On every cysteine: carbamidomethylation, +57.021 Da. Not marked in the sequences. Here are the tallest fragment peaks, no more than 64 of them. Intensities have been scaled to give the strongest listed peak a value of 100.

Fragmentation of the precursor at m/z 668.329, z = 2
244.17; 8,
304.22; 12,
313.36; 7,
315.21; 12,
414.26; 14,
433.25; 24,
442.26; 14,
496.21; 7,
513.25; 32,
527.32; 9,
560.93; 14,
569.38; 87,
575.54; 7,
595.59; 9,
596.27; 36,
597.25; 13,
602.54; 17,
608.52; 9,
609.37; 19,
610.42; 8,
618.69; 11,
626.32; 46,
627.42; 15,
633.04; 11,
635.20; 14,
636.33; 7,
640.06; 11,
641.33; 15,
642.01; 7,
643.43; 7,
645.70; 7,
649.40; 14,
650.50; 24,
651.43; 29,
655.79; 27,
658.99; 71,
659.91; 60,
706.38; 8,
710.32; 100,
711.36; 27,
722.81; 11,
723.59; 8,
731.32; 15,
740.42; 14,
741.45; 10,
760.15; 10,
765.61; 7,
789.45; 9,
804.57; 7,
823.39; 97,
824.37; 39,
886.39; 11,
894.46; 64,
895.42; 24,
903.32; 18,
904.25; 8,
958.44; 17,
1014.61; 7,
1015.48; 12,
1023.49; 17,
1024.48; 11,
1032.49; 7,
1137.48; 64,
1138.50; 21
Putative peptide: VVNEALNYEER [high, 99%]
Intensity explained: 69% | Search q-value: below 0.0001 | Residues whose order the peaks leave open: E10-R11
Ion assignments: 710.32 -> y5; 823.39 -> y6; 569.38 -> y9^2; 658.99 -> parent-H2O^2; 894.46 -> y7; 1137.48 -> y9; 626.32 -> b6; 824.37 -> y6 isotope; 596.27 -> y4; 513.25 -> b5; 711.36 -> y5 isotope; 433.25 -> y3; 895.42 -> y7 isotope; 1138.50 -> y9 isotope; 609.37 -> b6-NH3; 903.32 -> b8; 1023.49 -> y8; 627.42 -> b6 isotope; 414.26 -> a4; 740.42 -> b7; 442.26 -> b4; 597.25 -> y4 isotope; 304.22 -> y2; 1015.48 -> b9-NH3; 886.39 -> b8-NH3; 1024.48 -> y8 isotope; 610.42 -> b6-NH3 isotope; 904.25 -> b8 isotope; 1014.61 -> b9-H2O; 496.21 -> b5-NH3; 313.36 -> b3; 1032.49 -> b9

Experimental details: Origin (species): Magallana gigas. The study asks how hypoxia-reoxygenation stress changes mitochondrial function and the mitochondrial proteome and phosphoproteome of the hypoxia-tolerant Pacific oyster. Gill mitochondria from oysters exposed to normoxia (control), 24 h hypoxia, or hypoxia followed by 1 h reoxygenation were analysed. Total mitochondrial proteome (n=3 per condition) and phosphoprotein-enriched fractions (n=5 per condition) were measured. The proteins had been digested by trypsin. MS2 resolution: low (0.5 m/z tolerance).